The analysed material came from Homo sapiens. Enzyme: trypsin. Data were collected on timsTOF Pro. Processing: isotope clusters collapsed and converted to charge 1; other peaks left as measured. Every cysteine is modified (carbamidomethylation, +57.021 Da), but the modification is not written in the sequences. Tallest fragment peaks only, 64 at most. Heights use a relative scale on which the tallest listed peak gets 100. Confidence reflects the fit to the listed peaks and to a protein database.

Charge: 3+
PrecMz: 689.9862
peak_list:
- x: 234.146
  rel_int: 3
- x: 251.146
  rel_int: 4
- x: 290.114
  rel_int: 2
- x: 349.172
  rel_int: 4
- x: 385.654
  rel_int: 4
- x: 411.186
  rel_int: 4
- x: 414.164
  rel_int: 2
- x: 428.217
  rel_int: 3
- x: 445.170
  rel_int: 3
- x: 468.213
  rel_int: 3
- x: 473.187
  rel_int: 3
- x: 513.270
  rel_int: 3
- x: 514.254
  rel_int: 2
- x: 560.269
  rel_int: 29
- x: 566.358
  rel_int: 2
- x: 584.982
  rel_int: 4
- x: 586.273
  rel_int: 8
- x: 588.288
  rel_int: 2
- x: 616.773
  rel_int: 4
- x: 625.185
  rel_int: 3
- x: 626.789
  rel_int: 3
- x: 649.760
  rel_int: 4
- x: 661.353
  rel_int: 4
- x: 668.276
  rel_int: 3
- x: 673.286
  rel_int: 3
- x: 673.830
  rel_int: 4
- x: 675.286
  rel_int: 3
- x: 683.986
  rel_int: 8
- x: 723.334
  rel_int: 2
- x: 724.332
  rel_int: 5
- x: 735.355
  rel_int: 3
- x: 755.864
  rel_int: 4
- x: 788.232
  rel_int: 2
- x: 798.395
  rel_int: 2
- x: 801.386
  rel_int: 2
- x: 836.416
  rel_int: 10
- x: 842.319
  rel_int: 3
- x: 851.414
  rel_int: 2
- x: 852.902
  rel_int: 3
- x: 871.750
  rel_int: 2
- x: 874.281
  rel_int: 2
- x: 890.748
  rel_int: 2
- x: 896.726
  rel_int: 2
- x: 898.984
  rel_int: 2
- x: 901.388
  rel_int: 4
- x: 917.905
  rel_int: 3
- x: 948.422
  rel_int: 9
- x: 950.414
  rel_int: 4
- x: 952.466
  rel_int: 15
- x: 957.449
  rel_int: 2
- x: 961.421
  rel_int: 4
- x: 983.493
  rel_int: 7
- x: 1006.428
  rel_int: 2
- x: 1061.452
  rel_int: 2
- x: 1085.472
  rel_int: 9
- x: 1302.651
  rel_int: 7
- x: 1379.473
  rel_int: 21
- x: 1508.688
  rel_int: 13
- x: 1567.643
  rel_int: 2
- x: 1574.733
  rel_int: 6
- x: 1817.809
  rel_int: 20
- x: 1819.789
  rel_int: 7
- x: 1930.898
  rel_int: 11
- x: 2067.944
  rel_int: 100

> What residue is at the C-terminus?
The residue is lysine (K).

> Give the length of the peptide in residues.
17 residues.

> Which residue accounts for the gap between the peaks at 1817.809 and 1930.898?
The difference is 113.089, which corresponds to leucine or isoleucine (L/I), residue mass 113.084.

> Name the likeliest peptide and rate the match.
HLN(+0.98)EIDLFHCIDPNDSK - good, 90%

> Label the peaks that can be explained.
2067.944 → p
560.269 → y5
1817.809 → y15
1508.688 → b12
1930.898 → y16
836.416 → b7
948.422 → y8
1085.472 → y9
683.986 → p-H2O³⁺
983.493 → b8
251.146 → b2
616.773 → y10²⁺
961.421 → b16²⁺
349.172 → y3
473.187 → internal N(+0.98)EID
445.170 → internal FHC
234.146 → y2
675.286 → y6
917.905 → b15²⁺
723.334 → b6
414.164 → internal PNDS
957.449 → y16-NH3²⁺

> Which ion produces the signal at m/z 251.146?
The peak at m/z 251.146 belongs to b2, i.e. the first 2 residues (HL), charge 1+.

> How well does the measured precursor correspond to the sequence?
The calculated m/z equals 689.9862; accordingly, the error equals 0.0 ppm.

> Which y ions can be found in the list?
y2, y3, y5, y6, y8, y9, y10, y15 and y16.